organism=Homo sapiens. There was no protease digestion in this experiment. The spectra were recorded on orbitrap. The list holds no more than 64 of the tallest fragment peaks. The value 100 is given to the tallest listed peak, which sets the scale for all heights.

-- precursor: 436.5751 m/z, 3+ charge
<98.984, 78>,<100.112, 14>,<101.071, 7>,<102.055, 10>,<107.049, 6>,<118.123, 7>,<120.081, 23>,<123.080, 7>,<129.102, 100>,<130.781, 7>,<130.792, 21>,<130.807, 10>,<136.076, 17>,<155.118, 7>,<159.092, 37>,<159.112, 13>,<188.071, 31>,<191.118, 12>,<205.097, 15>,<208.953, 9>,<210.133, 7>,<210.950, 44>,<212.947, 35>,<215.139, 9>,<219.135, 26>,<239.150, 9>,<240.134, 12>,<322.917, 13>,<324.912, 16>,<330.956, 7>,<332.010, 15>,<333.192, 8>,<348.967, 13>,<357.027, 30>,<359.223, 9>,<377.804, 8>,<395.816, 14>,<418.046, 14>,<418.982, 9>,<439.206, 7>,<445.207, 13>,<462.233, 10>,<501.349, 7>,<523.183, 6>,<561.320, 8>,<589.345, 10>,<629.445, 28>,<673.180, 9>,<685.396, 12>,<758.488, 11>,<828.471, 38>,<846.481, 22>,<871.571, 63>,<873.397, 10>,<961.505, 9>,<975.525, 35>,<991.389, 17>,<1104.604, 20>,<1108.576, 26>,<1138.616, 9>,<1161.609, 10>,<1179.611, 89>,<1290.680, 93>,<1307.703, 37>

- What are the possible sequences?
  KAFDEKKQKW (0.99)

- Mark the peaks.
  205.097 (y1), 333.192 (y2), 589.345 (y4), 359.223 (y5^2), 846.481 (y6), 961.505 (y7), 1108.576 (y8), 1179.611 (y9), 462.233 (b4), 975.525 (b8), 828.471 (y6-H2O), 1161.609 (y9-H2O), 445.207 (b4-NH3), 1307.703 (precursor), 101.071 (imm Q), 102.055 (imm E), 120.081 (imm F), 159.092 (imm W)

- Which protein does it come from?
  TATA box-binding protein-associated factor RNA polymerase I subunit B (TAF1B, Q53T94), residues 409 to 418.

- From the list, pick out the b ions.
  b4 and b8.